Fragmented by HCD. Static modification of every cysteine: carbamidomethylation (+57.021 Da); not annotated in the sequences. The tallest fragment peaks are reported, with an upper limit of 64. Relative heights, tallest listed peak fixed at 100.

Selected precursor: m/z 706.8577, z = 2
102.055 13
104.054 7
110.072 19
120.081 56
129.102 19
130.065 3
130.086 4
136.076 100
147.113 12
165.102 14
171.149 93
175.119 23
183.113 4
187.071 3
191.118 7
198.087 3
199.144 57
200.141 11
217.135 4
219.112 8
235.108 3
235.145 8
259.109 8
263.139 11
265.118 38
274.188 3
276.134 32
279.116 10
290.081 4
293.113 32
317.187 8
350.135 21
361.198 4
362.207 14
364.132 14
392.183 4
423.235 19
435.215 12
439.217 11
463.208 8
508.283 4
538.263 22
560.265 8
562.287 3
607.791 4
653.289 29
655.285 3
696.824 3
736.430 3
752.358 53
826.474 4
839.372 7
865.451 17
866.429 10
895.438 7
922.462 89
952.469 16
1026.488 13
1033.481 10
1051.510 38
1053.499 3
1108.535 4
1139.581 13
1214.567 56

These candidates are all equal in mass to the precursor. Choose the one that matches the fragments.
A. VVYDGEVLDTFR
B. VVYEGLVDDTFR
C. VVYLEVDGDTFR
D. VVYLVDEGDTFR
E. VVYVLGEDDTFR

B: VVYEGLVDDTFR. For the b and y ions, the match counts are 8 for A, 11 for B, 8 for C, 8 for D and 9 for E.

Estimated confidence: 0.99
Peak labels: 102.055 [Imm-E], 120.081 [Imm-F], 136.076 [Imm-Y], 171.149 [a2], 175.119 [y1], 187.071 [int(EG)], 199.144 [b2], 235.145 [int(VY-CO)], 263.139 [int(VY)], 265.118 [int(YE-CO)], 293.113 [int(YE)], 350.135 [int(YEG)], 362.207 [b3], 392.183 [int(VYE)], 423.235 [y3], 538.263 [y4], 607.791 [y10^2], 653.289 [y5], 752.358 [y6], 922.462 [y8], 1051.510 [y9], 1214.567 [y10]